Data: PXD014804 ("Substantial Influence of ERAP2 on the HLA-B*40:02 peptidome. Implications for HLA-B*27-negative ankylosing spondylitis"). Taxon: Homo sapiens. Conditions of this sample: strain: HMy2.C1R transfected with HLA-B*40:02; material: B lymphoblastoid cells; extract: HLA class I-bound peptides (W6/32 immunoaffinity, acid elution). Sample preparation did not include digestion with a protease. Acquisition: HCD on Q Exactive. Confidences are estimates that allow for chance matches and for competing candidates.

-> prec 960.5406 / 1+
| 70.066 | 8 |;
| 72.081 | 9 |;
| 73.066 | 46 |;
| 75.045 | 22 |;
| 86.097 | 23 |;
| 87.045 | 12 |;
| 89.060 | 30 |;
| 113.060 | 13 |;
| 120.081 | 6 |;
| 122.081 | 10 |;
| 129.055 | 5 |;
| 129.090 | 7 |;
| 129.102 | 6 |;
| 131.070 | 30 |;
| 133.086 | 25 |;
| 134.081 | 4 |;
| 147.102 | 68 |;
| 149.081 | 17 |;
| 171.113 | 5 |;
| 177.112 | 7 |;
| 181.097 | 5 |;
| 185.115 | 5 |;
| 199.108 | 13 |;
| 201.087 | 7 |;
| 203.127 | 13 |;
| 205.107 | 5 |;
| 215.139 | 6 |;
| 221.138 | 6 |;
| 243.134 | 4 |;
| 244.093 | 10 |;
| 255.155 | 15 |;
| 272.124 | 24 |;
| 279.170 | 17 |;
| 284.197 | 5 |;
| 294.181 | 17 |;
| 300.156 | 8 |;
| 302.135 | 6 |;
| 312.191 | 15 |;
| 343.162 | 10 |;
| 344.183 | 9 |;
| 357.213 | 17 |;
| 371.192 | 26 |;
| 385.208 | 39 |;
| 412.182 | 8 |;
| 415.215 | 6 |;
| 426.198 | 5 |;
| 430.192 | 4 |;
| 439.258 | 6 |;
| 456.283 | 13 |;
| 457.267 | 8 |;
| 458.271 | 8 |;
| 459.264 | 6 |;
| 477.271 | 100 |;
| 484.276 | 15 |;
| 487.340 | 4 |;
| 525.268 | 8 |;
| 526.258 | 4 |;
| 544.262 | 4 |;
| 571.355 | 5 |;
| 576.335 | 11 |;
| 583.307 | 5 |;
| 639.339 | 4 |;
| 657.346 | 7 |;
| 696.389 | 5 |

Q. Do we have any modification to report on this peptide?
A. None to report.

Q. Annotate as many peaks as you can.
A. y2+ = 279.17, y4+ = 477.27, y5+ = 576.34, b2+ = 201.09, b3+ = 272.12, b4+ = 385.21, b5+ = 484.28, y4-H2O+ = 459.26, a4+ = 357.21, a5+ = 456.28, int(AIV) = 284.20, int(PTL-H2O) = 294.18, int(PTL) = 312.19, P immonium = 70.07, V immonium = 72.08, L/I immonium = 86.10, F immonium = 120.08

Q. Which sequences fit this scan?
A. AEAIVPTLF
Confidence: 99%
Close rivals: n/a

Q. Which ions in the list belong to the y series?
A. y2, y4 and y5.

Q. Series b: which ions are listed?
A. b2, b3, b4 and b5.

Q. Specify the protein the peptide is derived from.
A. CLIP-associating protein 2 (CLASP2, O75122), residues 175 to 183.